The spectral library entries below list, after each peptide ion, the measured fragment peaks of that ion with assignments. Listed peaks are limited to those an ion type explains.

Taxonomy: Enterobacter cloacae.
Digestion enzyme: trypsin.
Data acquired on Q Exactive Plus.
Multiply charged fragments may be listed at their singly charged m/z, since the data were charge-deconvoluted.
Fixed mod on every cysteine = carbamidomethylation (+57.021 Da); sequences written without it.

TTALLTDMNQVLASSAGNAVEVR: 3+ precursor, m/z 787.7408
"744.401","100" y7
"989.503","88" y10
"1060.540","80" y11
"1173.625","65" y12
"815.438","54" y8
"1089.528","52" b10
"902.471","48" y9
"1188.597","35" b11
"256.130","30" b3-18
"387.225","25" b4
"274.140","22" b3
"274.188","19" y2
"687.381","18" y6
"502.303","17" y4
"1170.583","17" b11-18
"500.310","17" b5
"185.093","15" b2-18
"403.231","14" y3
"175.119","14" y1
"1272.693","13" y13
"573.339","12" y5
"1155.607","12" y12-18
"1043.522","11" y11-17
"961.470","10" b9
"1072.509","10" b10-17
"482.300","10" b5-18
"1071.517","9" b10-18
"972.482","9" y10-17
"203.103","9" b2
"359.230","8" a4
"698.381","8" b7-18
"185.129","8" int AL
"847.427","7" b8
"243.110","7" int NQ
"369.215","7" b4-18
"601.359","6" b6
"489.177","6" int DMNQ
"1301.685","5" b12
"583.350","5" b6-18
"462.165","4" int TDMN
"472.314","4" a5
"971.490","4" y10-18
Assignment confidence: firm, 99%